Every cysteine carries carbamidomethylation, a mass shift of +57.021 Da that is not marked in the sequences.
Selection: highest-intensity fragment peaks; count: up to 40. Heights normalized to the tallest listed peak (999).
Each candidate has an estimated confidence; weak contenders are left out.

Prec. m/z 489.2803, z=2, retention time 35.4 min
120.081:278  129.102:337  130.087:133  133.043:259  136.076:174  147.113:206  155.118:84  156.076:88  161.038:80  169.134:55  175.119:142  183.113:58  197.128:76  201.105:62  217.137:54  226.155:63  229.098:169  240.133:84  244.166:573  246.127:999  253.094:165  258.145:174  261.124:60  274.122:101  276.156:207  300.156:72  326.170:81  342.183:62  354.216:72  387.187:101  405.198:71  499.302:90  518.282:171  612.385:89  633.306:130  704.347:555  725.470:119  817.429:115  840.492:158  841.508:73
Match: HDLLGAPVR
Probability: 99%
Alternative assignments: -
PTMs: none
Elemental formula: C43H72N14O12
Calculated mass: 976.5454 Da
Mass error: +0.6 ppm
Bonds covered: 5 of 8
Protein match: Type I Iterative PKS (SEUCBS140593_010241, A0ABP0D0Q7)
Residues: 1090-1098
Precursor neutral mass: 976.546 Da
Explained peaks: {"175.12": "y1 +R", "499.30": "y5", "612.39": "y6 +L", "725.47": "y7 +L", "840.49": "y8 +D", "253.09": "b2 +HD", "240.13": "b4++ +LL", "354.22": "y3-NH3"}
Likely interfering peptide: CLADLEEK/2 at m/z 489.23, with y1 147.11, b2 274.12, y2 276.16, y3 405.20, y4 518.28, y5 633.31, y6 704.35, y7 817.43

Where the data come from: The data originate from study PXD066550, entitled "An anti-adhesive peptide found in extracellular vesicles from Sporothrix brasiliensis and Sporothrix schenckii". The sample comes from Sporothrix sp. The digesting enzyme was trypsin. The mass spectrometer used was Orbitrap Exploris 480, with HCD as the fragmentation method.